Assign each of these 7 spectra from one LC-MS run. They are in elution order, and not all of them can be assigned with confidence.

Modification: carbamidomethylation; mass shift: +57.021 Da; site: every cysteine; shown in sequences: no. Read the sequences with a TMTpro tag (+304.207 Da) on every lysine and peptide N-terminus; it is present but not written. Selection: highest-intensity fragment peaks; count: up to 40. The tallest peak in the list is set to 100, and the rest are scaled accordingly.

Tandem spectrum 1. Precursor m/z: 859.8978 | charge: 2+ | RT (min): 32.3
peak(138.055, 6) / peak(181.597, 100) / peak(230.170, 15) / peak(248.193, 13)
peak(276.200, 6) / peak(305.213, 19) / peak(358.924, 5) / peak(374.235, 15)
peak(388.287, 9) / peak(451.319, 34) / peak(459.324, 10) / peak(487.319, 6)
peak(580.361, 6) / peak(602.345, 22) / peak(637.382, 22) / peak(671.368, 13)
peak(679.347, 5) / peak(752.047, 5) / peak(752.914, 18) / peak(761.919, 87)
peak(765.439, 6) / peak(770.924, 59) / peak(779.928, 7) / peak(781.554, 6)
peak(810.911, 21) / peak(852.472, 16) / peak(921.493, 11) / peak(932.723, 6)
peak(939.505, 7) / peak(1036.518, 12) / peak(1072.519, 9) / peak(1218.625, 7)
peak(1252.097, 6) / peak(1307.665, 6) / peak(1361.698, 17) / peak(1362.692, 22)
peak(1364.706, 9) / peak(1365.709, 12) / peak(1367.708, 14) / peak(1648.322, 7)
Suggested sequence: S(+79.97)LDS(+79.97)SGAGEK
Reliability: probable, 95%
Molecular formula: C53[13C]14H115N13[15N]4O30P2; Matched intensity: 26%; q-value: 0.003; Measured neutral mass: 1717.781 Da
Fragment ions:
whole tag: 305.213
y1: 451.319
b2-98: 487.319
y2: 580.361
b3-98: 602.345
y3: 637.382
y5: 765.439
precursor-98^2+: 810.911
y6: 852.472
y7-98: 921.493
y8-98: 1036.518

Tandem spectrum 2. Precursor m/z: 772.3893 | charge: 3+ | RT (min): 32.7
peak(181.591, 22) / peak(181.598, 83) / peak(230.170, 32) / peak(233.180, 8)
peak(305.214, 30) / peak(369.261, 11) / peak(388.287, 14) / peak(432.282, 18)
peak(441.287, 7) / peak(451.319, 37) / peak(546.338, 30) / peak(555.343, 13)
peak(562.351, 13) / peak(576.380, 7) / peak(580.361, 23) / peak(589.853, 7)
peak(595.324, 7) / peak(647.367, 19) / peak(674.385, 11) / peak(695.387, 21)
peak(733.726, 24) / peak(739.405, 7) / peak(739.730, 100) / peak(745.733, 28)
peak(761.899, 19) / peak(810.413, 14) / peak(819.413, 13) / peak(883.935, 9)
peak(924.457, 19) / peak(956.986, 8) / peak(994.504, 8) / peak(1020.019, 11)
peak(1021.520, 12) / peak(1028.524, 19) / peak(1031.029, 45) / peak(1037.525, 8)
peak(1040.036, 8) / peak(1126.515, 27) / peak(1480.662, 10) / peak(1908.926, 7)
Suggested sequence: KGS(+79.97)LDSDNDDEK
Reliability: secure, 99%
Molecular formula: C75[13C]21H159N18[15N]6O38P; Matched intensity: 53%; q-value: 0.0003; Measured neutral mass: 2314.146 Da
Fragment ions:
whole tag: 305.214
b1^2+: 369.261
b3-98^2+: 432.282
y1: 451.319
b5-98^2+: 546.338
y2-18: 562.351
y2: 580.361
b6-98^2+: 589.853
b5^2+: 595.324
b7-98^2+: 647.367
y3: 695.387
precursor-98^3+: 739.730
b9-98^2+: 761.899
y4: 810.413
b10-98^2+: 819.413
b11-98^2+: 883.935
y5: 924.457
y7: 1126.515
y11-98: 1480.662

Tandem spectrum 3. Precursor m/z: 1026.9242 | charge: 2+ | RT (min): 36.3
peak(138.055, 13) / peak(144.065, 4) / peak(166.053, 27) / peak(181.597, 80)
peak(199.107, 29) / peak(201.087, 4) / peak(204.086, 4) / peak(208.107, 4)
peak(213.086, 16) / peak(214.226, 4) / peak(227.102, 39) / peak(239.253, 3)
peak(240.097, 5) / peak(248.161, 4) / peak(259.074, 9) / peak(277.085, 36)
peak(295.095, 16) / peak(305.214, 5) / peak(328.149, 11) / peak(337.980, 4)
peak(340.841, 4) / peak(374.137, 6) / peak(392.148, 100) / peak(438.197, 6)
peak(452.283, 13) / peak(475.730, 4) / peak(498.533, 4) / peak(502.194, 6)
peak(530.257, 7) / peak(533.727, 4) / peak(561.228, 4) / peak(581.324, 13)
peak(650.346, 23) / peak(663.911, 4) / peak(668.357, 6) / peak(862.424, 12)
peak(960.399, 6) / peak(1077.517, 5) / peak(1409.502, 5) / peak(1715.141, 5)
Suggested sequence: FES(+79.97)PDSQASAEQPEM(+15.99)
Reliability: secure, 98%
Molecular formula: C76[13C]7H127N18[15N]2O36PS; Matched intensity: 66%; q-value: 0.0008; Measured neutral mass: 2051.834 Da
Fragment ions:
y1: 166.053
int(PE-28): 199.107
int(AE): 201.087
int(PD): 213.086
int(PE): 227.102
y2-18: 277.085
y2: 295.095
whole tag: 305.214
y3-64: 328.149
y3-18: 374.137
y3: 392.148
b1: 452.283
y4-18: 502.194
b2: 581.324
b3-98: 650.346
b5-98: 862.424
b5: 960.399
b7-98: 1077.517

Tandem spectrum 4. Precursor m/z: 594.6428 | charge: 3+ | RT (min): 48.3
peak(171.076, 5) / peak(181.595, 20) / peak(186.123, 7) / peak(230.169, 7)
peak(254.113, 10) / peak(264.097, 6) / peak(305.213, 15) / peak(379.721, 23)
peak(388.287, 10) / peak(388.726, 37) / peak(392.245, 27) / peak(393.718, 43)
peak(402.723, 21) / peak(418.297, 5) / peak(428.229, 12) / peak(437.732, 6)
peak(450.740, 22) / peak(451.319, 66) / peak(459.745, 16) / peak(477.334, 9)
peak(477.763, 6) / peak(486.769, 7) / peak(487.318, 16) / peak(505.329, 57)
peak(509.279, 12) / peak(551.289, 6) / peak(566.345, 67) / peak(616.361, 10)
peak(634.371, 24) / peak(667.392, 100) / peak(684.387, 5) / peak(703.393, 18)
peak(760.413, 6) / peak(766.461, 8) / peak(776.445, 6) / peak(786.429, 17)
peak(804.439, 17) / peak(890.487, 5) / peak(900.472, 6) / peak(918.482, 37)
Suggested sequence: SLES(+79.97)TNVTDK
Reliability: probable, 90%
Not ruled out: SLEST(+79.97)NVTDK [outside chance, 10%]
Molecular formula: C60[13C]14H127N14[15N]4O29P; Matched intensity: 59%; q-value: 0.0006; Measured neutral mass: 1780.907 Da
Fragment ions for the first candidate:
whole tag: 305.213
b1: 392.245
y1: 451.319
a2: 477.334
b2-18: 487.318
b2: 505.329
y2: 566.345
b3-18: 616.361
b3: 634.371
y3: 667.392
b4-98: 703.393
y4: 766.461
b5-98: 804.439
b6-98: 918.482

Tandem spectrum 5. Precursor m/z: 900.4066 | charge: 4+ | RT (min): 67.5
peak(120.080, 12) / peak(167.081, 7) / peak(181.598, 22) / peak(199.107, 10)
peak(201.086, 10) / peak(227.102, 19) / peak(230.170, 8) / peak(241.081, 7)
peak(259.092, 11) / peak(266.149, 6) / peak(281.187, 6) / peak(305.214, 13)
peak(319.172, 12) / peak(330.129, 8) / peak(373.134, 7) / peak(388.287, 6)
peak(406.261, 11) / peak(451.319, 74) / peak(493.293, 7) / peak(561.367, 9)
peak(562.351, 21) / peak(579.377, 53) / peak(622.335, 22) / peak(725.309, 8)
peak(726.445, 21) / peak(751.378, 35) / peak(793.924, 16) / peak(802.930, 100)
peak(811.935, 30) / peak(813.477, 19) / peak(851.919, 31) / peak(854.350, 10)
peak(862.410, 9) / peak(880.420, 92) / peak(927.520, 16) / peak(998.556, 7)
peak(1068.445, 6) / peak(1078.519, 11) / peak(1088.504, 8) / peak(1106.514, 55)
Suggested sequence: TSEEEPEPS(+79.97)VSENEEVDAEEANSFQK
Reliability: uncertain, 50%
Not ruled out: TSEEEPEPSVS(+79.97)ENEEVDAEEANSFQK [uncertain, 40%]
Measured neutral mass: 3597.597 Da
Fragment ions for the first candidate:
Imm-F: 120.080
int(EP-28): 199.107
int(AE): 201.086
int(EP): 227.102
int(EE-18): 241.081
int(EE): 259.092
whole tag: 305.214
int(AEE): 330.129
int(ENE): 373.134
b1: 406.261
y1: 451.319
b2: 493.293
y2-18: 561.367
y2-17: 562.351
y2: 579.377
b3: 622.335
y3: 726.445
b4: 751.378
y4: 813.477
b5-18: 862.410
b5: 880.420
y5: 927.520
y6: 998.556
a7: 1078.519
b7-18: 1088.504
b7: 1106.514

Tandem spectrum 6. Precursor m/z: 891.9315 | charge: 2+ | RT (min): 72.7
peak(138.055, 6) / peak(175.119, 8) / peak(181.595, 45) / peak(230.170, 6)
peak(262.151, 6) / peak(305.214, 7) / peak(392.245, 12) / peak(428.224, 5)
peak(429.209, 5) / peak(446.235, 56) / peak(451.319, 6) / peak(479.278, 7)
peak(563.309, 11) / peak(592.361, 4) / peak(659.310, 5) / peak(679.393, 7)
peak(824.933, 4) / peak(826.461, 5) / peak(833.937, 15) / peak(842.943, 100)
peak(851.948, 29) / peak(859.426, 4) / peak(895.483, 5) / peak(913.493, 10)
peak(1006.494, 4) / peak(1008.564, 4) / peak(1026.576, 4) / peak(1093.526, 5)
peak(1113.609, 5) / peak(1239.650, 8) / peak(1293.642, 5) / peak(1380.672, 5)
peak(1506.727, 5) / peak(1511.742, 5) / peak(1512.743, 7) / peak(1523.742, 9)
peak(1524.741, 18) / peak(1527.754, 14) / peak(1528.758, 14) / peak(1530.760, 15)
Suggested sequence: SSLSFSLSGS(+79.97)PSSR
Reliability: secure, 99%
Molecular formula: C66[13C]7H121N18[15N]2O29P; Matched intensity: 57%; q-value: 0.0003; Measured neutral mass: 1781.848 Da
Fragment ions:
y1: 175.119
y2: 262.151
whole tag: 305.214
b1: 392.245
y4-18: 428.224
y4-17: 429.209
y4: 446.235
b2: 479.278
b3: 592.361
y7-98: 659.310
b4: 679.393
b5: 826.461
precursor-98^2+: 842.943
y9-98: 859.426
b6-18: 895.483
b6: 913.493
y10-98: 1006.494
b7-18: 1008.564
b7: 1026.576
y11-98: 1093.526
b8: 1113.609
b10-98: 1239.650
y13-98: 1293.642

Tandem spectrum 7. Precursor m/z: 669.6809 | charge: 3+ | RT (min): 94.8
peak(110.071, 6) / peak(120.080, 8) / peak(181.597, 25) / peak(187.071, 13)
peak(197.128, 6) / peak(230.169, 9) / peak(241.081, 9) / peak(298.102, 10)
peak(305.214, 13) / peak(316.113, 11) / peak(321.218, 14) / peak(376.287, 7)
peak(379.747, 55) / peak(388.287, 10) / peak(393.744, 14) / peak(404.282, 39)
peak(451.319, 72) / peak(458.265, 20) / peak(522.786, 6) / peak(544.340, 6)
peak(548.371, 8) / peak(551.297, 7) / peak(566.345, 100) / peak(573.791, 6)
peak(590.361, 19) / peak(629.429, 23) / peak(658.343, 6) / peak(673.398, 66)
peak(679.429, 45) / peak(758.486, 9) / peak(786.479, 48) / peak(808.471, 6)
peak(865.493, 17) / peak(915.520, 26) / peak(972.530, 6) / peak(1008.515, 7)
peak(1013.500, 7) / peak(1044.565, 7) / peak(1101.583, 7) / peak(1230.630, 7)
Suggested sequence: VWT(+79.97)IEEGELDK
Reliability: secure, 99%
Molecular formula: C75[13C]14H142N15[15N]4O30P; Matched intensity: 67%; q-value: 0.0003; Measured neutral mass: 2006.021 Da
Fragment ions:
int(EG): 187.071
int(EEG-18): 298.102
whole tag: 305.214
int(EEG): 316.113
a1: 376.287
b1: 404.282
y1: 451.319
y2: 566.345
b2: 590.361
b3-98: 673.398
y3: 679.429
b4-98: 786.479
y4: 808.471
y5: 865.493
b5-98: 915.520
b5: 1013.500
b6-98: 1044.565
b7-98: 1101.583
b8-98: 1230.630

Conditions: Sample: Mus musculus. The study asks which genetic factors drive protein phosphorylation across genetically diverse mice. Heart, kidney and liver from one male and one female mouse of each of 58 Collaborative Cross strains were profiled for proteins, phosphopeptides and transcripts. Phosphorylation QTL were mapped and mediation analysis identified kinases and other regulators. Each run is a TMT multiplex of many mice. Conditions of this sample: strain: Collaborative Cross strains (mixed in multiplex); material: heart; treatment: fasted 6 hours; extract: Fe-NTA phosphopeptide enrichment; multiplexed samples: male and female mice of 58 Collaborative Cross strains plus pooled reference. enzyme=trypsin. Fragmentation type: HCD.